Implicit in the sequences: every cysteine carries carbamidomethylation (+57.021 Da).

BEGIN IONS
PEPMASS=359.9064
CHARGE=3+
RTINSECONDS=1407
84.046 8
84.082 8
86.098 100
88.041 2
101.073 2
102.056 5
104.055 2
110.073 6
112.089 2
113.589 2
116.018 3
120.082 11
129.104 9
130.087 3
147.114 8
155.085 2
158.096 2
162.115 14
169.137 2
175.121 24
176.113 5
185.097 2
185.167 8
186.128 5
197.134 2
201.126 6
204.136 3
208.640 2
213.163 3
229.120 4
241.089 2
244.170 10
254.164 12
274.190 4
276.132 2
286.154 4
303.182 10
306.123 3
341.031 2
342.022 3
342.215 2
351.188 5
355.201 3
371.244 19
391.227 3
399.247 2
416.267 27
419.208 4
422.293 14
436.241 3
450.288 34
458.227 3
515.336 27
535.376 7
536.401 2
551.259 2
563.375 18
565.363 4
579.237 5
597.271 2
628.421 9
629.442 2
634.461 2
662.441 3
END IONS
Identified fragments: 175.121 is y1; 303.182 is y2; 416.267 is y3; 515.336 is y4; 628.421 is y5; 254.164 is b2; 176.113 is b3++; 450.288 is b4; 563.375 is b5; 662.441 is b6; 158.096 is y1-NH3; 286.154 is y2-NH3; 422.293 is a4; 535.376 is a5; 185.167 is int(VI-CO); 213.163 is int(VI); 84.046 is immonium Q-NH3; 86.098 is immonium L/I; 101.073 is immonium Q; 112.089 is immonium R-NH3
Top candidate: RPPVIVLQR
Assignment confidence: very strong
Modifications: none
Formula: C49H88N16O11
Backbone bonds with an ion: 7 of 8
Organism: Homo sapiens
Cleavage: one end was not made by the enzyme
Stretches of unproven order: R1-P2

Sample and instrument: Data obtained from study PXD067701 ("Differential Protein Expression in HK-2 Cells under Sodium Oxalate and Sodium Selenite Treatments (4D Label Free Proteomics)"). The sample was obtained from Homo sapiens. Sample details: strain: HK-2; material: cells; treatment: sodium oxalate. Protein digestion was performed with trypsin. The measurements used Q Exactive as the mass spectrometer and HCD for fragmentation.